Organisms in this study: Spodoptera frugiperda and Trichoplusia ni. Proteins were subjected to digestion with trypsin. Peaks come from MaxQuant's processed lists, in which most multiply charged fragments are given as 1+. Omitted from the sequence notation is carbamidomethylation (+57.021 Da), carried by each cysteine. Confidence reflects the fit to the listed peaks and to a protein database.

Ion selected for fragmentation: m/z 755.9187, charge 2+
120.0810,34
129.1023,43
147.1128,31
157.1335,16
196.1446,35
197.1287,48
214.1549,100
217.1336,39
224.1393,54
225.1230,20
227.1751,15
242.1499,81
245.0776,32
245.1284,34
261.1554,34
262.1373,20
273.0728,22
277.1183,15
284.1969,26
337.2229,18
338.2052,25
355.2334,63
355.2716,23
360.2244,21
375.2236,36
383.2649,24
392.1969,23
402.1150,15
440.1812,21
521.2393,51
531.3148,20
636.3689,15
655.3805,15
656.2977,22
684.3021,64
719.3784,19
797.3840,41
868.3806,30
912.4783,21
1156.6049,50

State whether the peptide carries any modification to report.
No, nothing to report.

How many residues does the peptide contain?
12 amino acid residues.

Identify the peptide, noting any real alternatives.
QLLPFFEYIVNK, probability 0.99

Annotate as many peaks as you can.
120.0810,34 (imm. F)
129.1023,43 (y1-18)
147.1128,31 (y1)
157.1335,16 (?)
196.1446,35 (?)
197.1287,48 (?)
214.1549,100 (a2)
217.1336,39 (int. PF-28)
224.1393,54 (b2-18)
225.1230,20 (b2-17)
227.1751,15 (int. LL)
242.1499,81 (b2)
245.0776,32 (?)
245.1284,34 (int. PF)
261.1554,34 (y2)
262.1373,20 (?)
273.0728,22 (?)
277.1183,15 (int. FE)
284.1969,26 (?)
337.2229,18 (b3-18)
338.2052,25 (b3-17)
355.2334,63 (b3)
355.2716,23 (?)
360.2244,21 (y3)
375.2236,36 (?)
383.2649,24 (?)
392.1969,23 (int. PFF)
402.1150,15 (?)
440.1812,21 (int. FEY)
521.2393,51 (int. PFFE)
531.3148,20 (?)
636.3689,15 (y5)
655.3805,15 (?)
656.2977,22 (?)
684.3021,64 (int. PFFEY)
719.3784,19 (?)
797.3840,41 (int. PFFEYI)
868.3806,30 (?)
912.4783,21 (y7)
1156.6049,50 (y9)

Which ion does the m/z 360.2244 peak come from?
At m/z 360.2244 the ion is y3, which denotes the last 3 residues (VNK), charge 1+.

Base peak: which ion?
The signal at m/z 214.1549 is annotated a2: the first 2 residues (QL), charge 1+, minus CO.